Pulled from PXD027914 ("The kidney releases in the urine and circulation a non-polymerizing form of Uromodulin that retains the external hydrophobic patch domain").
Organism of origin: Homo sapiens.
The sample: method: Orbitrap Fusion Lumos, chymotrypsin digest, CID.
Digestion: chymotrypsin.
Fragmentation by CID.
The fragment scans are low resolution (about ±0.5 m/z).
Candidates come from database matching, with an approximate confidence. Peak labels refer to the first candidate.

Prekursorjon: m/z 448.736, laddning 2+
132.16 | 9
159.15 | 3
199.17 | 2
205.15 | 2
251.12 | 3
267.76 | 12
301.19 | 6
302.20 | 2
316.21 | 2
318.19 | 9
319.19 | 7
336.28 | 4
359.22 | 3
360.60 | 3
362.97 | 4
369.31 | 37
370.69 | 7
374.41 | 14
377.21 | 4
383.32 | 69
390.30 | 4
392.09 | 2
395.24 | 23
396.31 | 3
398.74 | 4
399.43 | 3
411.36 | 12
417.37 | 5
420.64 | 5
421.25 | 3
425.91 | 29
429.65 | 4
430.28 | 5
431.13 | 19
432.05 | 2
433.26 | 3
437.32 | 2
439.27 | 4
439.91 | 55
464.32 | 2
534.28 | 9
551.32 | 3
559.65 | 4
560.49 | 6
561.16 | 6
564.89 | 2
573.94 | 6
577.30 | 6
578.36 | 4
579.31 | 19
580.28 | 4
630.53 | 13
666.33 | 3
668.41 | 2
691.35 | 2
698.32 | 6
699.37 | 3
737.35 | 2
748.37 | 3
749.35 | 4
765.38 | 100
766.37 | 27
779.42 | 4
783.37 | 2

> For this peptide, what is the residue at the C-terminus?
Leucine or isoleucine, written L/I.

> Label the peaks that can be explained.
y1	132.16
imm W	159.15
b2	199.17
y2 or b3-H2O	318.19
b3	336.28
b6(2+)	383.32
y3	433.26
parent-H2O(2+)	439.91
b4	464.32
a5	551.32
b5	579.31
b5 iso1	580.28
y5	698.32
y5 iso1	699.37
a6	737.35
b6-NH3	748.37
b6	765.38
b6 iso1	766.37
y6-H2O	779.42

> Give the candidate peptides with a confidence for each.
VVHQDWL
How sure: very high, 99%

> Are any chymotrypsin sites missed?
n = 1; after W6.